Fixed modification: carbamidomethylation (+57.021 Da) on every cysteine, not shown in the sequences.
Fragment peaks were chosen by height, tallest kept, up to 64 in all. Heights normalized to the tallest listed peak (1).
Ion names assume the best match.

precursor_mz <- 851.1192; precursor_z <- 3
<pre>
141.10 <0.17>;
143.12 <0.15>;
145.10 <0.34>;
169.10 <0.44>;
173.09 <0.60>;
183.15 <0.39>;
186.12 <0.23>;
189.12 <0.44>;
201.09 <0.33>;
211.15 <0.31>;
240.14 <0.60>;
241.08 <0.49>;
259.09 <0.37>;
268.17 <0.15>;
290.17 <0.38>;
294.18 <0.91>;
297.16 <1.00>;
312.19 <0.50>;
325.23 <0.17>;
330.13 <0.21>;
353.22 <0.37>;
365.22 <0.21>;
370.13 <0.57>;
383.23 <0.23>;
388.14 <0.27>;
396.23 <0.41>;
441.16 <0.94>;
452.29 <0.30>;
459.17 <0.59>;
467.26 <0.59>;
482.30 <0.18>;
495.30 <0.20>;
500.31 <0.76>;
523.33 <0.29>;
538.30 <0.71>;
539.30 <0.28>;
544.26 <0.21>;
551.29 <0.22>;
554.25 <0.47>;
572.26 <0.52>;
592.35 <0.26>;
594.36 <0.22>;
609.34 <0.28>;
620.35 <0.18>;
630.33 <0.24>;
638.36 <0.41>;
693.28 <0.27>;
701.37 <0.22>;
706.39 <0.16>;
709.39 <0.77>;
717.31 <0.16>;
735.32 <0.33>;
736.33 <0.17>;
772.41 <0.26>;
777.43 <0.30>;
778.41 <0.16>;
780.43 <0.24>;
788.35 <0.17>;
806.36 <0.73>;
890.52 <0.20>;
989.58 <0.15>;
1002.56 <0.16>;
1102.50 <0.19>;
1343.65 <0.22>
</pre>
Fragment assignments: {"189.12": "y2 +AV", "290.17": "y3 +T", "500.31": "y5 +PL", "259.09": "b2 +EE", "388.14": "b3 +E", "459.17": "b4 +A", "572.26": "b5 +I", "735.32": "b6 +Y", "806.36": "b7 +A", "1102.50": "b10 +PAQ", "1343.65": "b13 +VAA", "482.30": "y5-H2O", "241.08": "b2-H2O", "370.13": "b3-H2O", "441.16": "b4-H2O", "554.25": "b5-H2O", "717.31": "b6-H2O", "788.35": "b7-H2O", "544.26": "a5", "240.14": "int. APA", "294.18": "int. PLT-H2O", "297.16": "int. PAQ", "312.19": "int. PLT", "330.13": "int. EEA", "353.22": "int. PAAL", "383.23": "int. APLT", "396.23": "int. PAQV", "467.26": "int. PAQVA", "523.33": "int. PAALVA", "538.30": "int. PAQVAA"}
Putative peptide: EEEAIYAPAQVAAPAALVADAPLTAV - 90%
Mods: none; Theoretical neutral mass: 2550.3217 Da; Explained intensity: 60%; Cleavages seen: 11 of 25; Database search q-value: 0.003; From protein: Small ribosomal subunit protein uS3y (RPS3B, Q9M339); Species: Arabidopsis thaliana; Neutral mass: 2550.336 Da

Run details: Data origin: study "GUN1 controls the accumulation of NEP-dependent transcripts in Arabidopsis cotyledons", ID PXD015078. Source organism: Arabidopsis thaliana. The sample: strain: Col-0; genotype: wild type; material: seedlings (cotyledons); treatment: lincomycin; time: 6 days after sowing; extract: soluble protein fraction. Digested with trypsin. The instrument used was Q Exactive.